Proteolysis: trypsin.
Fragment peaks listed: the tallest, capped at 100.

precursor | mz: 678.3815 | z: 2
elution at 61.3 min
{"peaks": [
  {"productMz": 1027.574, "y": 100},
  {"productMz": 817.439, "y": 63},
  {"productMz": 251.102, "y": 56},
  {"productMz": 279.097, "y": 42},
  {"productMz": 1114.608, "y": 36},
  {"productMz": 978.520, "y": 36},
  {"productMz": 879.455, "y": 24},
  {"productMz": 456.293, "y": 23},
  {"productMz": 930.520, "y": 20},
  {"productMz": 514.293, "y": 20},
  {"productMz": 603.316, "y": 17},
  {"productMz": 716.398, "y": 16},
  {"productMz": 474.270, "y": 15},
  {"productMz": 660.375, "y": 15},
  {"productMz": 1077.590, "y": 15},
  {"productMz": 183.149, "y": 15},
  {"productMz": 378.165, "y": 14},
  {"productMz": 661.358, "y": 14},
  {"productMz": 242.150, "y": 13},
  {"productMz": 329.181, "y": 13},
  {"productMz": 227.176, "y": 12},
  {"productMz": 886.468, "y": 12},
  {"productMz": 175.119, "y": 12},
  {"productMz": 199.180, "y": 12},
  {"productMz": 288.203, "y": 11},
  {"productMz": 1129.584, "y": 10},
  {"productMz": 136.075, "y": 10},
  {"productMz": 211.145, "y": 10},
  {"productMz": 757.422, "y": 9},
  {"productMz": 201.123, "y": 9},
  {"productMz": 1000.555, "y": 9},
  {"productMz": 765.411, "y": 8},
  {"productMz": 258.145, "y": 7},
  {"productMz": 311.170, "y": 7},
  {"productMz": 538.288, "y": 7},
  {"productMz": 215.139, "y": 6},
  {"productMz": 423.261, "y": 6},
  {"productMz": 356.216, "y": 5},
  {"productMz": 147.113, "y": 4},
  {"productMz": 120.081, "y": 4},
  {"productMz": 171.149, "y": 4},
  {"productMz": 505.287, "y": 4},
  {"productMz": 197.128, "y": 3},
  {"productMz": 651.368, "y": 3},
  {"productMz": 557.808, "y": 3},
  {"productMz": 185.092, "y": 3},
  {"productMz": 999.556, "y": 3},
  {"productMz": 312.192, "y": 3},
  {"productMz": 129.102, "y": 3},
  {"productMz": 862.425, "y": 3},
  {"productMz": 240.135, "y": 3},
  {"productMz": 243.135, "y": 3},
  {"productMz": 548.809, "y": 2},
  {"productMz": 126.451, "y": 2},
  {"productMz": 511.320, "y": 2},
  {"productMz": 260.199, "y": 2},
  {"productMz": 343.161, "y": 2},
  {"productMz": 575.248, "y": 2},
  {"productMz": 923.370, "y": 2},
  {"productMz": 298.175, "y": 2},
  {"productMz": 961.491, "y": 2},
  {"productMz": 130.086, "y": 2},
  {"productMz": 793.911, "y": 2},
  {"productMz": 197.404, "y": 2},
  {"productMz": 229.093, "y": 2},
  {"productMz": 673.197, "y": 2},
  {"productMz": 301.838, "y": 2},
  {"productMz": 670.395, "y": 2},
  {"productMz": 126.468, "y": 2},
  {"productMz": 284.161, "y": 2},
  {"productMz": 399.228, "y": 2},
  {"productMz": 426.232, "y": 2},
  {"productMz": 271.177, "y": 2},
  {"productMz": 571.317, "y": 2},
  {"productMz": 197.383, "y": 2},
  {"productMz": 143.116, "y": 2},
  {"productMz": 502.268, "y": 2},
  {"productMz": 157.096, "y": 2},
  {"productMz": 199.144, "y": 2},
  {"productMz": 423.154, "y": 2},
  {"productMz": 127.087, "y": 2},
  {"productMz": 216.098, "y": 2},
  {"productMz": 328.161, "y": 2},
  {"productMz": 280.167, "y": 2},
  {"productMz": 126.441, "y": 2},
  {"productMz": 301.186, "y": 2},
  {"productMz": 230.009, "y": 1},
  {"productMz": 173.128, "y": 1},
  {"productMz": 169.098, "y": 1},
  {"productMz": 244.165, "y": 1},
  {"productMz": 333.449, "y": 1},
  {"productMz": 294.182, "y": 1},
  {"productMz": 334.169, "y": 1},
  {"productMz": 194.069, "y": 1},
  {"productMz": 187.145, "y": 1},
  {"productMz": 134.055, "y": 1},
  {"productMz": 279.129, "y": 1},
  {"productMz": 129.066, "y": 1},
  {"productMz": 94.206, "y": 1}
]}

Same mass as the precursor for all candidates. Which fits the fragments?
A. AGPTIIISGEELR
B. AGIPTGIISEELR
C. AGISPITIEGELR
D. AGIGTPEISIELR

Answer: C (AGISPITIEGELR). Matched b and y ions by option: 4 for A, 6 for B, 15 for C and 6 for D.

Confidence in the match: very high
Peak identities:
129.07 → b2+
157.10 → internal-SP-CO
173.13 → internal-IS-CO
175.12 → y1+
183.15 → internal-PI-CO
185.09 → internal-SP
187.15 → internal-IT-CO
197.13 → internal-IT-H2O
201.12 → internal-IS
211.15 → internal-PI
215.14 → internal-IT
240.14 → internal-GIS-H2O
242.15 → b3+
243.14 → internal-IE
258.15 → internal-GIS
271.18 → y2-NH3+
280.17 → internal-ISP-H2O
288.20 → y2+
294.18 → internal-PIT-H2O
298.18 → internal-ISP
301.19 → a4+
311.17 → b4-H2O+
312.19 → internal-PIT
329.18 → b4+
399.23 → y3-H2O+
426.23 → b5+
474.27 → y4+
505.29 → y9-H2O++
514.29 → y9++
548.81 → y10-H2O++
557.81 → y10++
603.32 → y5+
716.40 → y6+
817.44 → y7+
930.52 → y8+
1027.57 → y9+
1114.61 → y10+